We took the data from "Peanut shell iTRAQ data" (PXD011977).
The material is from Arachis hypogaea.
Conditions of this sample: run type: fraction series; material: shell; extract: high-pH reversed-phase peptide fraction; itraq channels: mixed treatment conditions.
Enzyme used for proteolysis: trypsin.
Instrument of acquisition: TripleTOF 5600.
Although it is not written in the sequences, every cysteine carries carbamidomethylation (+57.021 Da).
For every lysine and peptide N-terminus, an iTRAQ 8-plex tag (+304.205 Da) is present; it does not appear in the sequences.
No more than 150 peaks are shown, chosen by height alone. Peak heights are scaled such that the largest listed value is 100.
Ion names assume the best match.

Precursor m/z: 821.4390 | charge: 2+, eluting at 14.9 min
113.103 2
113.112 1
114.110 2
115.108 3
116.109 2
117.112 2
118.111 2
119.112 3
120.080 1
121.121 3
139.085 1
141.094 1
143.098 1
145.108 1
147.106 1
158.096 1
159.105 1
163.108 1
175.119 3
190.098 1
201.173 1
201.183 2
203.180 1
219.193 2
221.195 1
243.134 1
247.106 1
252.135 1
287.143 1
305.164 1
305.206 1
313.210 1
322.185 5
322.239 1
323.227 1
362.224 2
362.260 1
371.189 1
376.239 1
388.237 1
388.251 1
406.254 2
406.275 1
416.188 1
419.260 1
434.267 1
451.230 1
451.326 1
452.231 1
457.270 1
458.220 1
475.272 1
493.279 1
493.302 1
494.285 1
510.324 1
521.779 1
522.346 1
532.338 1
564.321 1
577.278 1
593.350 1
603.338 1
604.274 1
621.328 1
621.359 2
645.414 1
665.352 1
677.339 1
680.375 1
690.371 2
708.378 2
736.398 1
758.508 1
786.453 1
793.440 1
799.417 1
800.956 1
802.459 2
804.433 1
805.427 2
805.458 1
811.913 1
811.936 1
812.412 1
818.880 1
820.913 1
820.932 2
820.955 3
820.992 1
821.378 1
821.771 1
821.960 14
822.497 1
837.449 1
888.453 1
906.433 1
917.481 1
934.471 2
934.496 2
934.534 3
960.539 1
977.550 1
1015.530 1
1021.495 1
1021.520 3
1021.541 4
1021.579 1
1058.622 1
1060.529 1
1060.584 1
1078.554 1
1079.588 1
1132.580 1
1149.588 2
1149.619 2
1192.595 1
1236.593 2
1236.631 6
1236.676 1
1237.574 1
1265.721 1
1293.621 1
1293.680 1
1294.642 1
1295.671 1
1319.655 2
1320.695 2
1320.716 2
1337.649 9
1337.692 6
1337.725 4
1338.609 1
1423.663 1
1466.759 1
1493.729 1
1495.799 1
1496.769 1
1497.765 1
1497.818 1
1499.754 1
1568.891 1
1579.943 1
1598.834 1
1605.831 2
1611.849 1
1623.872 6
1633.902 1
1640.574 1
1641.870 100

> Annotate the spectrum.
175.119 [y1+ +R], 322.185 [y2+ +F], 451.230 [y3+ +E], 564.321 [y4+ +I], 665.352 [y5+ +T], 736.398 [y6+ +A], 837.449 [y7+ +T], 934.496 [y8+ +P], 1021.541 [y9+ +S], 1149.588 [y10+ +Q], 1236.631 [y11+ +S], 406.254 [b1+ +T], 621.359 [b3+ +SQ], 708.378 [b4+ +S], 805.427 [b5+ +P], 1078.554 [b8+ +TAT], 1320.695 [b10+ +IE], 305.164 [y2-NH3+], 917.481 [y8-NH3+], 1132.580 [y10-NH3+], 603.338 [b3-H2O+], 690.371 [b4-H2O+], 593.350 [a3+], 1641.870 [prec+], 113.103 [reporter ion], 113.112 [reporter ion], 114.110 [reporter ion], 115.108 [reporter ion], 116.109 [reporter ion], 117.112 [reporter ion], 118.111 [reporter ion], 119.112 [reporter ion], 121.121 [reporter ion], 452.231 [y3+ 13C]

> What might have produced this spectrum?
TSQSPTATIEFR, 99%

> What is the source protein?
Subtilisin-like protease SBT1.4 (Ahy_B09g095895, A0A444XH30), residues 472 to 483; the same sequence is also encoded elsewhere (other genes: 1).